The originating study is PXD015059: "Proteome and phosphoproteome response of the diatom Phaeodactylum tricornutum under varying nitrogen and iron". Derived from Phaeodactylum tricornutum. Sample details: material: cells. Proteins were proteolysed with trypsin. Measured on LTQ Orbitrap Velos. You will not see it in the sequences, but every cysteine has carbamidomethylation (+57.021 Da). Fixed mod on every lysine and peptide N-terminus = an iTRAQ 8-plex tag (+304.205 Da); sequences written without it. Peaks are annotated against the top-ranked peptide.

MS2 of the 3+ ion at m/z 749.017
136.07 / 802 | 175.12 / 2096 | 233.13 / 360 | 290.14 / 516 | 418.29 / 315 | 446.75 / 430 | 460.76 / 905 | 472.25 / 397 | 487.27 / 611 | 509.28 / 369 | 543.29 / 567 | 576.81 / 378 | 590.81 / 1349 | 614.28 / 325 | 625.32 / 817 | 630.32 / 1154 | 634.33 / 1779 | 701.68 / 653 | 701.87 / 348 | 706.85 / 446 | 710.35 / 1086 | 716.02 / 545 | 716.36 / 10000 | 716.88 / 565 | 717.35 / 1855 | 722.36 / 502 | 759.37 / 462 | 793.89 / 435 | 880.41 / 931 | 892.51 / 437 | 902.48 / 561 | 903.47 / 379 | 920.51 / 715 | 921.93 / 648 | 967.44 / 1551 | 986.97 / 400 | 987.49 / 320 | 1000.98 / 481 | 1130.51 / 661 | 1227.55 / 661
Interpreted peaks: y1 +R (175.12), y2 +D (290.14), b6 (920.51), b6^2 (460.76), b7^2 +P (509.28), b8^2 +Y (590.81), b9^2 +S (634.33), b11^2 +YS (759.37), y4-98 (472.25), y5-98 (543.29), y6-98 (630.32), y7-98 (717.35), y8-98 (880.41), y9-98 (967.44), y10-98 (1130.51), y11-98 (1227.55), y11-98^2 (614.28), b6-18 (902.48), b6-17 (903.47), b9-18^2 (625.32), b10-18^2 (706.85), b12-18^2 (793.89), b16-98^2 (986.97), a6 (892.51), precursor-98^3 (716.36), imm. Y (136.07)
Best match: SRPSSTPYSYSSALS[Phospho]DR
ID confidence: strong
Lower-ranked matches: SRPSSTPYSYSS[Phospho]ALSDR (very weak)
Chemical formula: C85[13C]7H146N26[15N]O36P; Calculated monoisotopic mass: 2244.0367 Da; Intensity explained: 81%; Backbone bonds with an ion: 7 of 16; Observed mass: 2244.029 Da; Order not fixed by the main ion series: S1-T6, Y10-S11, S12-S15